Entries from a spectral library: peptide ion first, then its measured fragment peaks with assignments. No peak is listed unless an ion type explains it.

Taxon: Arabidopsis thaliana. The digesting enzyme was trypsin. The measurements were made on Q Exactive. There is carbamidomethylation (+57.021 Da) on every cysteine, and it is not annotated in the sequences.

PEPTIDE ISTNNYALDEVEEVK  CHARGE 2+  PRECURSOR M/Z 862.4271
1031.531[999] y9+
960.494[507] y8+
1194.596[482] y10+
1308.640[342] y11+
847.403[321] y7+
1422.686[184] y12+
1610.763[158] y14+
1523.726[137] y13+
732.377[123] y6+
504.268[119] y4+
603.342[86] y5+
513.241[78] b5-NH3+
1405.649[63] y12-NH3+
676.295[60] b6-NH3+
1291.621[44] y11-NH3+
530.256[38] b5+
693.325[34] b6+
417.176[33] internal STNN
747.342[31] b7-NH3+
753.363[29] y13-H2O++
764.357[29] b7+
797.375[27] y14-NH3++
Assignment confidence: 99%

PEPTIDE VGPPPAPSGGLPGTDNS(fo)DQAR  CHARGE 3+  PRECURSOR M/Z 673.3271
1088.466[999] y10+
544.734[670] y10++
991.412[485] y9+
535.729[264] y10-H2O++
930.510[246] b11+
817.426[239] b10+
718.311[239] y6+
833.337[199] y7+
934.390[196] y8+
1070.451[193] y10-H2O+
363.205[104] internal PPPA
519.287[104] b6+
882.912[98] y18++
873.910[93] y18-H2O++
799.418[91] b10-H2O+
604.267[83] y5+
973.397[78] y9-H2O+
902.516[69] a11+
789.435[44] a10+
912.505[41] b11-H2O+
489.245[37] y4+
750.349[26] y15++
916.378[20] y8-H2O+
701.295[19] y6-NH3+
703.382[13] b8+
760.408[12] b9+
Assignment confidence: 90%

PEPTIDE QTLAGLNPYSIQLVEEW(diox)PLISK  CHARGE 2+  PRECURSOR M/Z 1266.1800
1833.973[999] y15+
1948.023[330] y16+
1573.854[178] y13+
1373.731[167] y11+
2118.111[150] y18+
1033.525[101] y8+
557.366[98] y5+
1245.680[90] y10+
1132.587[87] y9+
1486.815[78] y12+
454.230[61] b5-NH3+
680.375[59] b7-H2O+
1356.694[56] y11-NH3+
1257.667[52] prec-NH3++
698.382[50] b7+
566.325[43] b6-H2O+
904.482[41] y7+
758.403[32] y6-NH3+
397.201[31] b4-NH3+
775.435[25] y6+
343.195[24] b3+
589.301[22] internal PYSIQ
414.239[16] b4+
Assignment confidence: 90%